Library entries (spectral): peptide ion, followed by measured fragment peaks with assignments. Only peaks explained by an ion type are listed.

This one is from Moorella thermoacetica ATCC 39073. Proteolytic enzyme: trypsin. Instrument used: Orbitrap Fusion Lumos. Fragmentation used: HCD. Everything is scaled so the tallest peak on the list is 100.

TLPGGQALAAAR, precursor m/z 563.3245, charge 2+
[456.257:100][y10^2+] [911.506:44][y10] [814.453:31][y9] [187.144:29][a2] [175.119:21][y1]
[215.139:17][b2] [757.429:15][y8] [572.352:15][y6] [501.315:10][y5] [197.128:8][b2-H2O]
[388.231:7][y4] [411.202:7][int(PGGQA)] [158.093:7][y1-NH3] [340.161:6][int(PGGQ)] [447.746:6][y10-NH3^2+]
[212.103:5][int(PGG)]
Est. probability: 99%